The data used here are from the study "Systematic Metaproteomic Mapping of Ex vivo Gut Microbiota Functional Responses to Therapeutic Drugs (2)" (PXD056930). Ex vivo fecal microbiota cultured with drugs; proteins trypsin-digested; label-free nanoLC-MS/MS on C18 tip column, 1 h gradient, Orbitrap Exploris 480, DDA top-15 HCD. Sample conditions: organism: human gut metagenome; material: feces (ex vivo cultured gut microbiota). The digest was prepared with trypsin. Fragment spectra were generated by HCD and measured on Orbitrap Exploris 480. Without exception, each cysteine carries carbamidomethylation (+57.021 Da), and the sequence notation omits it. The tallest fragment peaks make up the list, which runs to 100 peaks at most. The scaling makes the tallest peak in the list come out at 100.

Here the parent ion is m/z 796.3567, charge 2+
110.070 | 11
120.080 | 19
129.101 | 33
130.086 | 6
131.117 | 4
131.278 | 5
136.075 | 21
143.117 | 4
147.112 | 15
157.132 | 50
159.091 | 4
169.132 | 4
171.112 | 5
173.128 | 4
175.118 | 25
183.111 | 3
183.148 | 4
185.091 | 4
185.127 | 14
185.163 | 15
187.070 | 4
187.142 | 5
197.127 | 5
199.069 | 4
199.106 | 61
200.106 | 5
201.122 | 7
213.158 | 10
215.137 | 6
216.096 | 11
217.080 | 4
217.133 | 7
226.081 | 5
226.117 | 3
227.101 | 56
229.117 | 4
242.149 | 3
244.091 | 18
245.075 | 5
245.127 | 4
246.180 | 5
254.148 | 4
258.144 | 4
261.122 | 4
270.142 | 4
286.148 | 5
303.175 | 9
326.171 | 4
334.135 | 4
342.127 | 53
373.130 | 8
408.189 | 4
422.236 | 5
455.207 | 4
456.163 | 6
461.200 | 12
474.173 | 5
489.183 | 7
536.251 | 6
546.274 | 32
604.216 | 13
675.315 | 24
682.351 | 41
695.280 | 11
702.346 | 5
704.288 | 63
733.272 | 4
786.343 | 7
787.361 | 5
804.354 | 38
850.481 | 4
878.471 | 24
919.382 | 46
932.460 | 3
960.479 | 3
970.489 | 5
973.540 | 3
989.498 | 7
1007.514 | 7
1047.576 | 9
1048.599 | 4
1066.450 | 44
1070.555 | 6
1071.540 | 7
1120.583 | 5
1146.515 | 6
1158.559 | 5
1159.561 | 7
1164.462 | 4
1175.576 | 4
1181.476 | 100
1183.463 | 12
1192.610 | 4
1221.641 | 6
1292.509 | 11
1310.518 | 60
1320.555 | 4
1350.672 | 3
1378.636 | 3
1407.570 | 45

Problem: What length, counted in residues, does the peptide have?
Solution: The peptide is 13 residues long.

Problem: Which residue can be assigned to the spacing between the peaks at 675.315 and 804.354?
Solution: Between the peaks lies a gap of 129.039, matching glutamate (E), for which the residue mass is 129.043.

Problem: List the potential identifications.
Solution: ALPEDFDEEGWQR (confidence 99%)

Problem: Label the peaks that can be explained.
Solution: 175.12 is y1, 303.18 is y2, 546.27 is y4, 675.32 is y5, 804.35 is y6, 919.38 is y7, 1066.45 is y8, 1181.48 is y9, 1310.52 is y10, 1407.57 is y11, 704.29 is y11^2+, 185.13 is b2, 286.15 is y2-NH3, 786.34 is y6-H2O, 1292.51 is y10-H2O, 695.28 is y11-H2O^2+, 157.13 is a2, 187.07 is internal EG, 199.11 is internal PE-CO, 217.08 is internal ED-CO, 227.10 is internal PE, 245.08 is internal ED, 342.13 is internal PED, 455.21 is internal LPED, 604.22 is internal PEDFD, 120.08 is imm(F), 159.09 is imm(W)

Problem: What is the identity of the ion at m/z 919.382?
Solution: What appears at m/z 919.382 is y7, namely the last 7 residues (DEEGWQR), charge 1+.

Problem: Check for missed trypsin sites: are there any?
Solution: The peptide contains none.

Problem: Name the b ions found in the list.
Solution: b2.